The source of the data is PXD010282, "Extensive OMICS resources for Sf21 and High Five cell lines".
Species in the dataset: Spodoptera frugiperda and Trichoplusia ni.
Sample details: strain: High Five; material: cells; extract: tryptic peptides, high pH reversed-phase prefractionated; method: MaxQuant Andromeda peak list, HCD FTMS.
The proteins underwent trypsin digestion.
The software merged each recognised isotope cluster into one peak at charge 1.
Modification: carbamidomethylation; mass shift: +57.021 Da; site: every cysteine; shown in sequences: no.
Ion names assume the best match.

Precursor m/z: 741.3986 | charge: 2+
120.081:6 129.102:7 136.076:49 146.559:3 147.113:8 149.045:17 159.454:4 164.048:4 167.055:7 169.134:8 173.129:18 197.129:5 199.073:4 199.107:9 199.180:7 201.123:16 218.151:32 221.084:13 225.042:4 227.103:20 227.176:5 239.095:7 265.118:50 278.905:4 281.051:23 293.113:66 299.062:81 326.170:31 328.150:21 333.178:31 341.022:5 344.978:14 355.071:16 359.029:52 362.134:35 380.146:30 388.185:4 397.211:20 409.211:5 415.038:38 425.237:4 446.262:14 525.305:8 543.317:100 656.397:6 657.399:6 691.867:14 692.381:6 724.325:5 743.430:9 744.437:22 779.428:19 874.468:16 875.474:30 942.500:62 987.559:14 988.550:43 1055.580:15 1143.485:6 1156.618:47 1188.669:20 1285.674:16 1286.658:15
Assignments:
942.500	y8
136.076	imm. Y
1156.618	y10
218.151	y2
326.170	b3
328.150	int PET
779.428	y7
1285.674	y11
201.123	y2-NH3
1055.580	y9
446.262	y4
691.867	y12++
169.134	a2
147.113	y1
129.102	y1-H2O
120.081	imm. F
197.129	b2
409.211	b4-H2O
Candidate: VPETIYSFVDLAK
Est. probability: 0.98
Modifications: none
Elemental formula: C70H108N14O21
Calculated monoisotopic mass: 1480.7813 Da
Error: +0.9 ppm
Share of listed intensity explained: 29%
Taxon: Trichoplusia ni
Observed mass: 1480.783 Da